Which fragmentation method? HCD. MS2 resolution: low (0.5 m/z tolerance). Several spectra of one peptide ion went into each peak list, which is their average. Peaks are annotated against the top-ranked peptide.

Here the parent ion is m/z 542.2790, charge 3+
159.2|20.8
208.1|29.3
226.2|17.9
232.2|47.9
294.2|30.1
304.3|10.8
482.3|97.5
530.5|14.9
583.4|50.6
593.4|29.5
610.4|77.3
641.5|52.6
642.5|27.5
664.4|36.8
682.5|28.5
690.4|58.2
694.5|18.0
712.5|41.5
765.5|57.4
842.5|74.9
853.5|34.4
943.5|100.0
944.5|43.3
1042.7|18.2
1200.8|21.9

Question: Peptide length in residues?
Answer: 15 residues.

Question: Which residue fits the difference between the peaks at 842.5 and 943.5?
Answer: The gap amounts to 101.0; the matching residue is threonine (T) at residue mass 101.0.

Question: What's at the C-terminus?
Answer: R (arginine).

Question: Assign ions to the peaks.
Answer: [(232.2, "y2 +GR"), (610.4, "y5 +QLH"), (842.5, "y7 +MT"), (943.5, "y8 +T"), (1042.7, "y9 +V"), (1200.8, "y11 +GT"), (583.4, "b6"), (682.5, "b7 +V"), (593.4, "y5-NH3"), (694.5, "y6-NH3"), (294.2, "b3-H2O"), (664.4, "b7-H2O"), (765.5, "b8-H2O"), (482.3, "y4 or b5"), (944.5, "y8 13C")]

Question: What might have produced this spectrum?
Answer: SHSIGTVTMTQLHGR
ID confidence: very high